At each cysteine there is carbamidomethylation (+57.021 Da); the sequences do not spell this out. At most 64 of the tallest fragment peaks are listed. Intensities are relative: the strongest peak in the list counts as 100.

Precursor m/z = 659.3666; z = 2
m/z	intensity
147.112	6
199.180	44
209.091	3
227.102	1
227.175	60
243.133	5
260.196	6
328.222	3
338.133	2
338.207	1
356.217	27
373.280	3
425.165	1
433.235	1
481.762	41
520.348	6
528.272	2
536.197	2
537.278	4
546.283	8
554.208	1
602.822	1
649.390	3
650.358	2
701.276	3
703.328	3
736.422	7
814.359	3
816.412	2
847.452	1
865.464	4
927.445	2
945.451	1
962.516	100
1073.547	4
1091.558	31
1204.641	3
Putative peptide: LLEPESEFIIK (0.99)
Calculated mass: 1316.7228 Da
Cleavages seen: 10 of 10
Measured neutral mass: 1316.719 Da
Order not shown by the fragments: none
Peak labels: [(147.112, "y1"), (260.196, "y2"), (373.280, "y3"), (520.348, "y4"), (649.390, "y5"), (736.422, "y6"), (865.464, "y7"), (433.235, "y7(2+)"), (962.516, "y8"), (481.762, "y8(2+)"), (1091.558, "y9"), (546.283, "y9(2+)"), (1204.641, "y10"), (602.822, "y10(2+)"), (227.175, "b2"), (356.217, "b3"), (945.451, "b8"), (847.452, "y7-H2O"), (1073.547, "y9-H2O"), (537.278, "y9-H2O(2+)"), (338.207, "b3-H2O"), (927.445, "b8-H2O"), (199.180, "a2"), (328.222, "a3"), (650.358, "precursor-H2O(2+)"), (209.091, "internal EP-H2O"), (227.102, "internal EP"), (243.133, "internal LE"), (703.328, "internal PESEFI")]

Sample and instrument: The fragmentation method was HCD. Source: synthetic peptides.